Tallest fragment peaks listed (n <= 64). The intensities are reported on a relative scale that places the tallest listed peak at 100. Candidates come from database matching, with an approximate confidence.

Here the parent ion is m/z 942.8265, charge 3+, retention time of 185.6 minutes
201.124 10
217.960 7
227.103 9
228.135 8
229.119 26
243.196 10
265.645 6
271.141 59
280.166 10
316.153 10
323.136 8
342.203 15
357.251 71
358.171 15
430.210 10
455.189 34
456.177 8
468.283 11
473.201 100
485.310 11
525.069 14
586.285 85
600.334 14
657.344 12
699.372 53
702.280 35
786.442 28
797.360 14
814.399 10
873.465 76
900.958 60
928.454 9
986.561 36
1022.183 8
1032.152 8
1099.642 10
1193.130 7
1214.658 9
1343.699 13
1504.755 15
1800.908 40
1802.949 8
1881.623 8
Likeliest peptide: [Carbamyl]-NLSDLIDLVPSLC[Carbamidomethyl]EDLLSSVDQPLK - very likely
Calculated monoisotopic mass: 2825.4368 Da | Precursor error: +7.4 ppm | Share of listed intensity explained: 85% | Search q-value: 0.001 | Residues whose order the peaks leave open: N1-L2, L8-V9, P10-C13, S19-V20, P23-K25
Fragment annotation: b4 (473.201) | b5 (586.285) | y8 (873.465) | y3 (357.251) | y16(2+) (900.958) | b2 (271.141) | b6 (699.372) | y16 (1800.908) | y9 (986.561) | internal PSLC[Carbamidomethyl]ED (702.280) | b4-18 (455.189) | y7 (786.442) | internal DL (229.119) | b3 (358.171) | internal DLI (342.203) | b7-17 (797.360) | y5 (600.334) | y12 (1343.699) | y4-17 (468.283) | y4 (485.310) | b7 (814.399) | internal LSD (316.153) | internal LS (201.124) | y10 (1099.642) | y11 (1214.658) | b4-17 (456.177)

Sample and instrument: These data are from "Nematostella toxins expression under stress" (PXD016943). Material from Nematostella vectensis was analysed. Sample details: material: whole polyps (3 females pooled); strain: North Carolina population; treatment: control (20 °C, normal conditions). For digestion, trypsin was used. Fragmentation: HCD; instrument: Q Exactive.